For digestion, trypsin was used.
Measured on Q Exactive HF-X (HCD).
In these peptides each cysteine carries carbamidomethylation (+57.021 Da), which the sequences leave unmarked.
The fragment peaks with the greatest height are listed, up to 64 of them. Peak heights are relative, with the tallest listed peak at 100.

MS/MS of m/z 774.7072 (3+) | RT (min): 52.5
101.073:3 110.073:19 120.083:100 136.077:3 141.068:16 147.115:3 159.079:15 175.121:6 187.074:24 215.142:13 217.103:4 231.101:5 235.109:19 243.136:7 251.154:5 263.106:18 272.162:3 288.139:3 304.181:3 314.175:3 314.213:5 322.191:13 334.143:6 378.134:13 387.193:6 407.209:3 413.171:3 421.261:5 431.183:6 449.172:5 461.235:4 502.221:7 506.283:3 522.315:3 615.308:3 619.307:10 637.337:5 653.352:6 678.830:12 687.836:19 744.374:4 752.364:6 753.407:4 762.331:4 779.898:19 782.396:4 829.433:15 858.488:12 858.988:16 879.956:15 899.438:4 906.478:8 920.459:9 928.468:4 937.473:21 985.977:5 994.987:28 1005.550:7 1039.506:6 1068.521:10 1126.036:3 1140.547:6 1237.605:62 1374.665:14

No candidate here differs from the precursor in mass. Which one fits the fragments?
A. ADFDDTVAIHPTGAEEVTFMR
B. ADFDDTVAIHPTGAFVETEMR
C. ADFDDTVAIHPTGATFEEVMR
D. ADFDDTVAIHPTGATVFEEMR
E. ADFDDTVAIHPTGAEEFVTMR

Answer E: ADFDDTVAIHPTGAEEFVTMR.

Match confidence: very strong
What each peak is: y1+ 175.121, y3+ 407.209, y4+ 506.283, y5+ 653.352, y6+ 782.396, y9+ 1039.506, y10+ 1140.547, y11+ 1237.605, y11++ 619.307, y12+ 1374.665, y12++ 687.836, y13++ 744.374, y14++ 779.898, y15++ 829.433, y16++ 879.956, y17++ 937.473, y18++ 994.987, y19++ 1068.521, y20++ 1126.036, b2+ 187.074, b3+ 334.143, b4+ 449.172, y12-H2O++ 678.830, y17-H2O++ 928.468, y18-H2O++ 985.977, a2+ 159.079, int DF-CO 235.109, int IH 251.154, int DF 263.106, int TVA 272.162, int AIH 322.191, int DFD 378.134, int DTVA 387.193, int VAIH 421.261, int DDTV 431.183, imm H 110.073, imm F 120.083